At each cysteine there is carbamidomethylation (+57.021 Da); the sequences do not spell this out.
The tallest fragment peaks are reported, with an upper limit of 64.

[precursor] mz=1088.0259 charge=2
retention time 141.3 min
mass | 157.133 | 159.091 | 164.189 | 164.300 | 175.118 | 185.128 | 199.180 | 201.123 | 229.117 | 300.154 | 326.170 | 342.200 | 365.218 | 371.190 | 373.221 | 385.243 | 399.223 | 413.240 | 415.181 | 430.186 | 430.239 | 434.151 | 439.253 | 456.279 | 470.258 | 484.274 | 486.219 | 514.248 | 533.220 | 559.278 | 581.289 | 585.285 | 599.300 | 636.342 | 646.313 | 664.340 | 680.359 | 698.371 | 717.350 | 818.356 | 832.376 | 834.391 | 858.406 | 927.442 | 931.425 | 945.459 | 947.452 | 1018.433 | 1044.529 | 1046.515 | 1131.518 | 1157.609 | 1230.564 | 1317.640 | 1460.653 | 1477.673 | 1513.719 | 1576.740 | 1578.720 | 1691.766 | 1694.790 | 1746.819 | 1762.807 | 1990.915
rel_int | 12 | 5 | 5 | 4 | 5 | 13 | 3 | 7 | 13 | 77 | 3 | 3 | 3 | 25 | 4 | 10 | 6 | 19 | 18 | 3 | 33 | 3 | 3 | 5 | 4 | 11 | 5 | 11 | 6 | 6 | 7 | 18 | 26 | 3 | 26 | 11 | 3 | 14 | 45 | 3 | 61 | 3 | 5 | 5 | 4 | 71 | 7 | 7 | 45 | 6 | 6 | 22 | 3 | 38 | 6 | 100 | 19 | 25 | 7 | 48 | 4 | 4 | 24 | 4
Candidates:
- AIDLADVCCLVIDASEGPTR: 0.99
Mods: only the fixed ones | Mass error: +1.1 ppm | Matched intensity: 83% | Bond coverage: 17 of 19 | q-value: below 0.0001 | Protein: GTPase Der (der, O67749) | Neutral mass: 2174.037 Da | Order not shown by the fragments: A1-I2, P18-T19
Interpreted peaks: 157.13: a2, 175.12: y1, 185.13: b2, 201.12: int(ID-CO), 229.12: int(ID), 300.15: b3, 342.20: int(IDL), 373.22: y3, 385.24: a4, 399.22: int(LADV), 413.24: b4, 415.18: int(DLAD), 430.24: y4, 434.15: int(CCL), 456.28: a5, 484.27: b5, 533.22: int(VCCL), 559.28: y5, 581.29: b6-H2O, 599.30: b6, 646.31: y6, 680.36: b7-H2O, 698.37: b7, 717.35: y7, 832.38: y8, 858.41: b8, 927.44: y9-H2O, 945.46: y9, 1018.43: b9, 1044.53: y10, 1131.52: b10, 1157.61: y11, 1317.64: y12, 1460.65: y13-NH3, 1477.67: y13, 1576.74: y14, 1691.77: y15, 1762.81: y16, 1990.92: y18

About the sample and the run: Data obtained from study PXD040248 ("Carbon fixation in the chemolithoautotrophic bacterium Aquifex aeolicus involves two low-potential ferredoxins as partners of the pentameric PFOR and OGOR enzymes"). The sample was obtained from Aquifex aeolicus. Sample conditions: strain: VF5; material: cells; medium: SME mineral medium with H2/CO2 and thiosulfate; time: late exponential phase; extract: soluble fraction. Digest: trypsin. The spectra come from Q Exactive, and fragmentation was by HCD.